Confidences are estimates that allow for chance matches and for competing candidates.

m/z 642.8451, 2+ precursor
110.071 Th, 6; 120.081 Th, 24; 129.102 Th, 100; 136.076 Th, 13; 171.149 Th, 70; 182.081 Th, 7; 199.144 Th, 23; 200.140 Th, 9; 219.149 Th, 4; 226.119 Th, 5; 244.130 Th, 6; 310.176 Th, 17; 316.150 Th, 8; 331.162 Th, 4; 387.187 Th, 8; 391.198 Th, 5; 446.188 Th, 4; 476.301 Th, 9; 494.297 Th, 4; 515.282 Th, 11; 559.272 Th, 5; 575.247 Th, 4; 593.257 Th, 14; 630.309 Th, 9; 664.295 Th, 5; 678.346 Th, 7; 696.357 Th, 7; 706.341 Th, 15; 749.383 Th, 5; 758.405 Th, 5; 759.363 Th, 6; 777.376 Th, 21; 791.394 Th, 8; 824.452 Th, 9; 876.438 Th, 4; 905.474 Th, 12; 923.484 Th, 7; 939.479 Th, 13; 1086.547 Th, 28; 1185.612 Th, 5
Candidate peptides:
  VVFDKSDLAKY [high]
Calculated mass: 1283.6762 Da
Mass error: -0.4 ppm
Matched intensity: 53%
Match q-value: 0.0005
Species: Homo sapiens
Order not fixed by the main ion series: S6-D7, L8-A9
Interpreted peaks: imm. F (120.081); imm. Y (136.076); a2 (171.149); y1 (182.081); b2 (199.144); internal-AK (200.140); internal-DK (244.130); y2 (310.176); internal-SDL (316.150); internal-DKS (331.162); internal-SDLA (387.187); internal-FDK (391.198); internal-DKSD (446.188); y4 (494.297); y6-18 (678.346); y6 (696.357); b7 (791.394); y7 (824.452); y8 (939.479); y9 (1086.547); y10 (1185.612)

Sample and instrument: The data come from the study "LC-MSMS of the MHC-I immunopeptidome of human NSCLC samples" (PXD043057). Material from Homo sapiens was analysed. The sample: material: lung tumor tissue; clinical group: non-small cell lung carcinoma; extract: MHC class I immunoprecipitation (W6/32), eluted peptides. Protease digestion: not performed. Spectra were acquired on orbitrap.